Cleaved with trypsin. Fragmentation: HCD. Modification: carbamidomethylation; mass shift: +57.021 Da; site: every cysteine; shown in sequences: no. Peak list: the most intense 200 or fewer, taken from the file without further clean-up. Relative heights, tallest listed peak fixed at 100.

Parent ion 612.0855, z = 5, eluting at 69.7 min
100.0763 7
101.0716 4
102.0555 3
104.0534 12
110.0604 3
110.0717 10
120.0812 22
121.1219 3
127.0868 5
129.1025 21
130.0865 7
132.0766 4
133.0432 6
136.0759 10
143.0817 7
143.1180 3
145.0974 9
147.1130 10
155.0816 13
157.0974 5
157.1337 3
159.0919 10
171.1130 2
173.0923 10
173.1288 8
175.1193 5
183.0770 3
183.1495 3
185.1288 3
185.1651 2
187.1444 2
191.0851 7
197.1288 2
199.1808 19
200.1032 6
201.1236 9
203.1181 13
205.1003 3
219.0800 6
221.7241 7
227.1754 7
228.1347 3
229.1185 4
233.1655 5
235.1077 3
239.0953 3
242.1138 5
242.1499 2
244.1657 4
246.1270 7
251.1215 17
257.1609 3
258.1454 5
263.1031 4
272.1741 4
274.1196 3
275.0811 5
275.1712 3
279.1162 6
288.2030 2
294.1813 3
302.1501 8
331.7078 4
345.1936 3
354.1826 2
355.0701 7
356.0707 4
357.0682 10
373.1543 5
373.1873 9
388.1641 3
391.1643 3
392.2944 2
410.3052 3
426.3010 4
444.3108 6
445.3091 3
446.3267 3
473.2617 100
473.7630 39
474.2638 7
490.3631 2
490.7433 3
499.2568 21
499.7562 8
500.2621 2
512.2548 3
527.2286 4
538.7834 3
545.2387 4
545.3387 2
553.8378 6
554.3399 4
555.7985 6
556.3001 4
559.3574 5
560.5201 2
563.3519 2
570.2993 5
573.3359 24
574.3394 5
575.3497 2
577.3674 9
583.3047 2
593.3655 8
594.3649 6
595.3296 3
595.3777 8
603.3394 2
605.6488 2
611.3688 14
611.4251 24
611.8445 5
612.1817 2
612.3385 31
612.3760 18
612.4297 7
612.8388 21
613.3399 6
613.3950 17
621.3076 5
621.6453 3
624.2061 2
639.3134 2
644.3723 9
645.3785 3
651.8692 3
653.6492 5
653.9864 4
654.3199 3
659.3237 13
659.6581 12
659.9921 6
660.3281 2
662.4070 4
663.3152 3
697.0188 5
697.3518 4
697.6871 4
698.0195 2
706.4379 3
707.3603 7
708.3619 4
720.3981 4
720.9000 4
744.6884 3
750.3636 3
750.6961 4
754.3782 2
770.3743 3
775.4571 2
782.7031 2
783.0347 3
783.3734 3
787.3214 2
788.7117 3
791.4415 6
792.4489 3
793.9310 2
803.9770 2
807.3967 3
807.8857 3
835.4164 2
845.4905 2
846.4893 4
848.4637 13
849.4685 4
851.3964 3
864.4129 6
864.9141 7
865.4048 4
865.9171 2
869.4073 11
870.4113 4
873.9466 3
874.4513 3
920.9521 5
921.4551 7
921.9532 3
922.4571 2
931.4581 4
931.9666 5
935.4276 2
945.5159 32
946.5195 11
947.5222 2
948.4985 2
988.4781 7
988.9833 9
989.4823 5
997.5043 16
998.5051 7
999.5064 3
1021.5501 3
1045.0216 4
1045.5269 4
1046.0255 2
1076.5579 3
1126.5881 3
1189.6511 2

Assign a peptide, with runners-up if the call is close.
ATSMATMNCLNDCFHILQLQHASHQK, 99%

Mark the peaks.
120.0812: Imm-F | 499.2568: y4 | 129.1025: y1-H2O | 155.0816: b2-H2O | 659.3237: y16 3+ | 659.6581: y16 3+ M+1 | 104.0534: Imm-M | 110.0717: Imm-H | 147.1130: y1 | 173.0923: b2 | 145.0974: a2 | 988.9833: y16 2+ M+1 | 988.4781: y16 2+ | 707.3603: y6 | 130.0865: y1-NH3 | 133.0432: Imm-C(cam) | 659.9921: y16 3+ M+2 | 697.0188: y17 3+ | 242.1138: b3-H2O | 989.4823: y16 2+ M+2 | 931.9666: y15 2+ M+1 | 258.1454: y2-NH3 | 621.3076: y15 3+ | 570.2993: y5 | 373.1543: b4-H2O | 545.2387: b6-H2O | 697.3518: y17 3+ M+1 | 101.0716: Imm-Q | 1045.5269: y17 2+ M+1 | 750.6961: y18 3+ M+1 | 697.6871: y17 3+ M+2 | 720.9000: y12 2+ M+1 | 720.3981: y12 2+ | 931.4581: y15 2+ | 1045.0216: y17 2+ | 708.3619: y6 M+1 | 538.7834: y9 2+ | 257.1609: y2-H2O | 651.8692: y11 2+ | 621.6453: y15 3+ M+1 | 391.1643: b4 | 873.9466: y14 2+ | 750.3636: y18 3+ | 1076.5579: y9 | 595.3296: y10 2+ | 388.1641: internal NCL | 874.4513: y14 2+ M+1 | 275.1712: y2 | 660.3281: y16 3+ M+3 | 1046.0255: y17 2+ M+2 | 793.9310: y13 2+ | 698.0195: y17 3+ M+3 | 354.1826: y6 2+ | 1189.6511: y10 | 835.4164: y7 | 948.4985: y8 | 500.2621: y4 M+1

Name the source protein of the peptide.
Oxysterol-binding protein-related protein 11 (OSBPL11, Q9BXB4), residues 259 to 284.

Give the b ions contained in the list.
b2 and b4.

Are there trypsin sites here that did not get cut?
Zero.

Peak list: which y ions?
y1, y2, y4, y5, y6, y7, y8, y9, y10, y11, y12, y13, y14, y15, y16, y17 and y18.